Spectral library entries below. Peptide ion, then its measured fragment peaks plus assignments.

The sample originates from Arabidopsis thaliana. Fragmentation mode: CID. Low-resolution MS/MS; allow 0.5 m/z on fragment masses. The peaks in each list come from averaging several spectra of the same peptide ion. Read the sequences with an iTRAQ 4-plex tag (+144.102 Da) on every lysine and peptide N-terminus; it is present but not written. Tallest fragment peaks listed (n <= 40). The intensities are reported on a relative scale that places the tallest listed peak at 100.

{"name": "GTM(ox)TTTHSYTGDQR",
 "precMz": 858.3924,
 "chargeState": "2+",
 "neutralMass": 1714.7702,
 "mz": [1414.58,1413.60,1396.60,1395.61,1350.59,1349.60,1266.62,1166.50,1165.51,1122.59,1064.49,963.42,890.41,840.59,836.57,828.45,827.52,826.58,818.61,817.64,739.38,576.33,303.23],
 "ab": [9,17,2,2,5,8,2,1,3,1,4,5,1,6,3,2,8,100,2,13,3,2,11],
 "label": ["","y12 or b12","","","","","y11","y10 iso1","y10","b9-H2O","y9","y8","b7","","","","y7 iso1","y7","","","y6","y5","y2 or b2"]}
Conf.: confident

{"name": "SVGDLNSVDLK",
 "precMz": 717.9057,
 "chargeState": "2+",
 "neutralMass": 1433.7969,
 "mz": [1291.61,1290.66,1203.73,1144.61,1104.52,1047.53,1032.42,1031.45,1030.51,985.50,946.59,945.53,933.55,932.52,898.45,874.57,872.37,819.46,759.32,730.43,709.51,708.70,707.76,706.58,705.53,703.13,700.62,699.60,675.46,631.30,616.34,562.40,519.32,504.22,503.23,489.21,449.29,405.36,404.34,291.25],
 "ab": [18,28,10,9,20,9,39,84,9,17,9,23,27,72,12,9,14,17,16,11,61,100,13,12,25,11,20,17,10,13,15,10,14,14,70,21,16,11,72,22],
 "label": ["","","y10","b10","y9","y8","b9 iso1","b9","y8-NH3","","","","y7 iso1","y7","b8-H2O","","","y6","","b6","","prec-H2O²⁺","","y5 iso1","y5","","","","","","b5","","y3","b4 iso1","b4","","","y2 iso1","y2","y1"]}
Conf.: confident

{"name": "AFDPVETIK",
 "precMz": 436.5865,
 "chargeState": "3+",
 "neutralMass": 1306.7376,
 "mz": [803.54,771.43,745.46,744.44,743.46,674.36,673.38,672.42,634.33,616.40,598.36,575.29,571.30,509.25,505.28,500.30,478.25,473.46,472.29,452.73,431.24,430.53,427.73,427.01,424.57,421.33,419.23,406.71,404.30,402.28,399.26,385.35,337.72,323.57,317.67,308.68,299.83,291.26,253.21,199.15],
 "ab": [3,2,12,54,100,13,9,16,7,10,4,12,3,26,8,22,4,2,5,7,4,30,4,33,9,2,3,7,4,9,2,2,12,3,6,4,7,18,2,3],
 "label": ["b6","","","","","b5","","","y4","y4-H2O","","b4","","b8²⁺","y3","b8-H2O²⁺","b3","","","b7²⁺","","prec-H2O³⁺","","","","","","","y2","b6²⁺","","","b5²⁺","","y4²⁺","","","y1","y3²⁺",""]}
Conf.: confident

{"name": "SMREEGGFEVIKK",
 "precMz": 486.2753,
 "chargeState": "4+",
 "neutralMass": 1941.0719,
 "mz": [679.45,657.09,656.26,655.30,647.70,646.70,634.69,633.73,600.87,600.13,599.07,594.34,584.92,584.20,583.19,571.13,568.10,563.52,557.41,551.63,526.56,480.64,479.70,477.48,476.56,475.49,474.59,471.57,470.51,468.42,466.01,464.88,464.15,463.06,453.06,389.45,388.43,338.77,315.36,291.29],
 "ab": [5,9,12,3,4,3,6,5,20,100,11,6,6,14,8,5,9,3,4,6,3,4,12,8,8,6,6,6,10,4,4,39,9,3,5,17,13,3,4,6],
 "label": ["","","","","","","","","","","","","","b9²⁺","","","","y2","","","","","","","","","","","","","","","","","","b5²⁺ or y8³⁺","y4²⁺","","","y1"]}
Conf.: confident

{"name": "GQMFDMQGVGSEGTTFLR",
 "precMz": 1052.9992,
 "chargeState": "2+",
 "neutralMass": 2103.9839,
 "mz": [1960.96,1775.80,1645.75,1644.76,1498.70,1497.73,1412.60,1411.58,1384.66,1383.67,1382.66,1252.59,1251.61,1234.64,1195.54,1139.48,1138.51,1125.56,1124.57,1123.57,1110.59,1066.55,1044.20,1040.41,1039.45,1035.19,983.42,982.43,968.52,967.50,910.49,855.40,854.42,823.47,724.39,723.38,695.41,694.43,608.33,461.23],
 "ab": [9,8,12,15,18,26,8,10,18,49,80,13,22,11,9,22,45,7,33,62,9,13,25,11,25,16,18,41,31,87,13,8,19,10,30,100,8,26,15,16],
 "label": ["","y16","y15 iso1","y15","y14 iso1","y14","b12 iso1","b12","","y13 iso1","y13","y12 iso1","y12","y12-NH3","b10","b9 iso1","b9","","y11 iso1","y11","","y10","prec-H2O²⁺","b8 iso1","b8","","b7 iso1","b7","y9 iso1","y9","y8","b6 iso1","b6","y7","b5 iso1","b5","y6 iso1","y6","b4","b3"]}
Conf.: confident